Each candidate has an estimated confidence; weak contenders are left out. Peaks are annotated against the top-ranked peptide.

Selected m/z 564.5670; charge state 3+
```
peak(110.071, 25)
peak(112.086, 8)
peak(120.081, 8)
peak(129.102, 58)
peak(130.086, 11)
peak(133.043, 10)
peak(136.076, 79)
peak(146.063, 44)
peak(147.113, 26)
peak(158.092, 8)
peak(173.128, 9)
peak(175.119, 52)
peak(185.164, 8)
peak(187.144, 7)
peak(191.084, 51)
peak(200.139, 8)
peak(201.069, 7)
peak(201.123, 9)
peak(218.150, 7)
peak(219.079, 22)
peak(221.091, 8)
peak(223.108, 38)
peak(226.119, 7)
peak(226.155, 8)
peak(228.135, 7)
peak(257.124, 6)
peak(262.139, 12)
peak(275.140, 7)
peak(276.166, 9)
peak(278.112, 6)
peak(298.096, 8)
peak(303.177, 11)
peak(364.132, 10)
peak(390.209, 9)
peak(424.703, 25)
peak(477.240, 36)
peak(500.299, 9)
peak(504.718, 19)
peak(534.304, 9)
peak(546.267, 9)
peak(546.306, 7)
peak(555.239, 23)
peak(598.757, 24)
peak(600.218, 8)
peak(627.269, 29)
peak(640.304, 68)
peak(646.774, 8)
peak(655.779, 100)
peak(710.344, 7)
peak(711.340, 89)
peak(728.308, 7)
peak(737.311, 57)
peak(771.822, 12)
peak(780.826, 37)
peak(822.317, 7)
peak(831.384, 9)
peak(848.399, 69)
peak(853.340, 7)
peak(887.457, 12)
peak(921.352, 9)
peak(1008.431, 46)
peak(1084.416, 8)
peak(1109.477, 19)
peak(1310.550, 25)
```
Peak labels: 110.071 [Imm-H], 112.086 [Imm-R-NH3], 133.043 [Imm-C(cam)], 136.076 [Imm-Y], 158.092 [y1-NH3], 175.119 [y1], 191.084 [a2], 201.069 [b2-H2O], 219.079 [b2], 221.091 [internal YG], 276.166 [y2], 278.112 [internal YGG], 298.096 [internal C(cam)H], 364.132 [b3-H2O], 390.209 [y3], 424.703 [y7^2], 477.240 [y4], 504.718 [y8^2], 555.239 [y9^2], 598.757 [y10^2], 627.269 [y11^2], 640.304 [y5], 646.774 [y12-H2O^2], 655.779 [y12^2], 711.340 [y6], 728.308 [y13-H2O^2], 737.311 [y13^2], 771.822 [y14-H2O^2], 780.826 [y14^2], 848.399 [y7], 1008.431 [y8], 1109.477 [y9], 1310.550 [y12]
Ranked matches:
* MSYGGSTC(cam)HAYSNTR 0.99
Mods: carbamidomethylation on C8 | Theoretical neutral mass: 1690.6828 Da | Precursor mass error: -2.1 ppm | Intensity explained: 72% | Backbone bonds with an ion: 14 of 14 | Order not fixed by the main ion series: none

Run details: Sample origin: Homo sapiens. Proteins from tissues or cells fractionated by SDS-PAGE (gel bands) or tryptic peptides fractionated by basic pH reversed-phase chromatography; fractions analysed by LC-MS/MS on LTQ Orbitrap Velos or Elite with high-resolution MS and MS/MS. The sample: clinical group: histologically normal; time: adult; material: ovary; extract: SDS-PAGE gel protein fractionation; method: gel fractionation, LTQ Orbitrap Elite; fraction: 14. The digest was prepared with trypsin. Fragmentation: HCD.